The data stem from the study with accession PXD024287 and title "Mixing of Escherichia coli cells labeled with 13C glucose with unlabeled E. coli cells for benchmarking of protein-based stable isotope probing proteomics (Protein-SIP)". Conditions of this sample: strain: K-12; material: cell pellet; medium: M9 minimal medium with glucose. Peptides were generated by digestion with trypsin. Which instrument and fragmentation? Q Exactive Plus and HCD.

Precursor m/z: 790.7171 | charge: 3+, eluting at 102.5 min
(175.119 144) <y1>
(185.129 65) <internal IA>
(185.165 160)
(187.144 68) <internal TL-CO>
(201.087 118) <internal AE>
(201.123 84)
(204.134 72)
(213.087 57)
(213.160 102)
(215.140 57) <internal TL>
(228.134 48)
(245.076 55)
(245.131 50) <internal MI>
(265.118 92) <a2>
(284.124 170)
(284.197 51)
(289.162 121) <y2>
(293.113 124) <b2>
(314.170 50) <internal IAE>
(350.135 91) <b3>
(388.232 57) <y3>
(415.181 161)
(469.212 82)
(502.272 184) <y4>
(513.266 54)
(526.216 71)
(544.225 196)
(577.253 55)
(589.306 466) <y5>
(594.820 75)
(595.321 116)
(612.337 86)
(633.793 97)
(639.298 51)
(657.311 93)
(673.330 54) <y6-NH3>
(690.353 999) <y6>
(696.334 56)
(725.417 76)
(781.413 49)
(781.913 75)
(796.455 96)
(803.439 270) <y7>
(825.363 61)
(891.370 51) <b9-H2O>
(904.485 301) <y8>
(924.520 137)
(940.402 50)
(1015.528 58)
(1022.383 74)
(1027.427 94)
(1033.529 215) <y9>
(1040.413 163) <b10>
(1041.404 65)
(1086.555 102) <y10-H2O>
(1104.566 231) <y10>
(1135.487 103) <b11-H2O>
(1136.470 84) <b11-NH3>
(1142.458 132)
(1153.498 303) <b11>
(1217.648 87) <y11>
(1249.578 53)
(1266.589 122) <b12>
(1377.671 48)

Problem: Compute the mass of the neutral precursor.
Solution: 2369.129 Da, calculated as (m/z − 1.00728) × 3.

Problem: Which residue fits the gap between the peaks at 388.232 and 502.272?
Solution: Measured gap 114.040 versus residue mass 114.043: a match to asparagine (N).

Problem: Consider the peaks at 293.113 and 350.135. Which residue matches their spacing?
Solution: Observed difference: 57.022. Matching residue: glycine (G). Residue mass: 57.021.

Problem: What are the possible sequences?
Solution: YEGFGPNGSMIIAETLTSNVNR
Chance of being right: 99%
Probable co-eluting peptide: VIFGATVTVLNLDSDEEQTYR/3 at m/z 790.73, with 213.160 [b2], 696.334 [y5], 940.402 [y7], 1027.427 [y8], 1142.458 [y9]